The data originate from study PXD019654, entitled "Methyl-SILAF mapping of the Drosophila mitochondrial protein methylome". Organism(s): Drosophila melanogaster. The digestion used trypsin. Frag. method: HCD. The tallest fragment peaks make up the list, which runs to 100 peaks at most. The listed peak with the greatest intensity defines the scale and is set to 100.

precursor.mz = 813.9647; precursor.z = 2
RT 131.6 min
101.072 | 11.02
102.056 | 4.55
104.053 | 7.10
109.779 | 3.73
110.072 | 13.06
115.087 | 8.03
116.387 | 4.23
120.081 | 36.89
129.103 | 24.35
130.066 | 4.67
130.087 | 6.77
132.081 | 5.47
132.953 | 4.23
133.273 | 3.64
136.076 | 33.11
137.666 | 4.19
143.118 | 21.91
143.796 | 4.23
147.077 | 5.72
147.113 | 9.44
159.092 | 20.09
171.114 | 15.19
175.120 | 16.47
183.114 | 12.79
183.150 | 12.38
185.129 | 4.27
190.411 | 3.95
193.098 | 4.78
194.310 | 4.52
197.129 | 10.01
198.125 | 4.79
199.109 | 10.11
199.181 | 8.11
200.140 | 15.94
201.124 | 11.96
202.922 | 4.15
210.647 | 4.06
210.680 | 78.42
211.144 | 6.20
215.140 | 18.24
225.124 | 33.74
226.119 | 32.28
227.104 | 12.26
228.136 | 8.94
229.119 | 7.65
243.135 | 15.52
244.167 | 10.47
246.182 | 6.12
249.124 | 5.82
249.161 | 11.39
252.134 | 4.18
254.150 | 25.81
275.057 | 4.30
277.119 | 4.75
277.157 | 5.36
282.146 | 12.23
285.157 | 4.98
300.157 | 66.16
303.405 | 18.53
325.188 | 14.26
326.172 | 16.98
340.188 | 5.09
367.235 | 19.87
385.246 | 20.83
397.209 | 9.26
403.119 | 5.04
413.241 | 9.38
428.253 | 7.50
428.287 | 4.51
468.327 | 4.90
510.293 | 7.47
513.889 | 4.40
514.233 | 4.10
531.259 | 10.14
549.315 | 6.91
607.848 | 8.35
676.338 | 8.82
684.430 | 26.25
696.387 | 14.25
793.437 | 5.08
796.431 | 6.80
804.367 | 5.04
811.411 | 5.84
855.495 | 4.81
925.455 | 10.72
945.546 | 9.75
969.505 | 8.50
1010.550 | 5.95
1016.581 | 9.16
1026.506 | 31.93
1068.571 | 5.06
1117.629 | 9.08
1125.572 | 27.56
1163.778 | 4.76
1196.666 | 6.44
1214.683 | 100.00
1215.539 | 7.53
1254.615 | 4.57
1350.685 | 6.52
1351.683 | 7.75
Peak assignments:
y11: 1214.683
b3: 300.157
F immonium: 120.081
b2-H2O: 225.124
y6: 684.430
y1-H2O: 129.103
a4: 385.246
a2: 215.140
b2: 243.135
b3-H2O: 282.146
internal-PTANF: 531.259
y8: 945.546
y1: 147.113
b4: 413.241
y9: 1016.581
y10: 1117.629
y11^2: 607.848
b5: 510.293
y1-NH3: 130.087
y11-H2O: 1196.666
y2: 246.182
internal-PLE: 340.188
a1: 102.056
ID: ELGIPTANFPLEVVK
Confidence in the match: very high
Modifications: none | Error: +7.4 ppm | Cleavages seen: 9 of 14 | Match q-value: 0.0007 | Source protein: Putative riboflavin kinase (Rfk, O76206)